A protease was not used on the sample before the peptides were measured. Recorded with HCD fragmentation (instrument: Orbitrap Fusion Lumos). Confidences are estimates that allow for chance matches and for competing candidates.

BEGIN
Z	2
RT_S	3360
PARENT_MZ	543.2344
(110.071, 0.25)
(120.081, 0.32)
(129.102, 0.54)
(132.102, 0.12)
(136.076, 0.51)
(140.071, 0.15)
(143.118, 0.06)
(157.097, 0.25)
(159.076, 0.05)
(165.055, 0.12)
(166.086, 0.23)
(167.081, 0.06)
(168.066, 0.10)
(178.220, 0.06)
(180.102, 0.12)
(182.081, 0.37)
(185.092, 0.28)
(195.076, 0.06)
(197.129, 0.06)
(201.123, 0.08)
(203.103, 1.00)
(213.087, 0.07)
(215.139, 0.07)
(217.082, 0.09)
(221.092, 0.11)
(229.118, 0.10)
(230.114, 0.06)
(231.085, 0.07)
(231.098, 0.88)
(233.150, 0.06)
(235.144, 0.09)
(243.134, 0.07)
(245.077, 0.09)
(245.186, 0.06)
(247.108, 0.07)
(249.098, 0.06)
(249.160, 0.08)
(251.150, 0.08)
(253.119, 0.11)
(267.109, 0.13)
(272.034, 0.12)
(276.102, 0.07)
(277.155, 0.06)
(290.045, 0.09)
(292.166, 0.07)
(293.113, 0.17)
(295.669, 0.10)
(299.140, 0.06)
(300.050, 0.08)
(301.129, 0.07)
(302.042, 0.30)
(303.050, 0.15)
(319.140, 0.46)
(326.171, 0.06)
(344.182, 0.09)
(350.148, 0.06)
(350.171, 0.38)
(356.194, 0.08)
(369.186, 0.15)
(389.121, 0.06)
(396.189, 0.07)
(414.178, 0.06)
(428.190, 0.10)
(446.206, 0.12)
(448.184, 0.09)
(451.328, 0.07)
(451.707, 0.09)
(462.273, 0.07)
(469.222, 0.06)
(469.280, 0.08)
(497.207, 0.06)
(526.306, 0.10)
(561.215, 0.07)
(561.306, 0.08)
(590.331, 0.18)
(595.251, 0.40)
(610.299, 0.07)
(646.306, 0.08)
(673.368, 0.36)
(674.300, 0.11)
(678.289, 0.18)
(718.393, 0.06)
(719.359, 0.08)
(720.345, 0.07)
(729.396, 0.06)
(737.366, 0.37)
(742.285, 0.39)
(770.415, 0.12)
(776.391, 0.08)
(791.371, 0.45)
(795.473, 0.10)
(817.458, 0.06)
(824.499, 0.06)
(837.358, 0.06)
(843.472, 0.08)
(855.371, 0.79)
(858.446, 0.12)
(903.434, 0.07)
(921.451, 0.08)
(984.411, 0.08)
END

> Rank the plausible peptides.
TELM(+15.99)FEHY (99%)

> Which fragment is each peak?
{"immonium H": 110.071, "immonium F": 120.081, "immonium Y": 136.076, "y1": 182.081, "a2": 203.103, "b2-H2O": 213.087, "b2": 231.098, "y2-H2O": 301.129, "y2": 319.140, "b3-H2O": 326.171, "b3": 344.182, "y6-CH4SO++": 396.189, "internal FEH": 414.178, "y6++": 428.190, "y3": 448.184, "internal M(+15.99)FEH": 561.215, "y4": 595.251, "y5-CH4SO": 678.289, "y5": 742.285, "y6-CH4SO": 791.371, "y6-H2O": 837.358, "y6": 855.371, "y7": 984.411}
Apparently also in the isolation window: KYGIQM(+15.99)PSF (2+), giving y1 166.086, y2 253.119, b2 292.166, y3 350.171, b4 462.273, y4 497.207, b5 590.331, b6 737.366, b8 921.451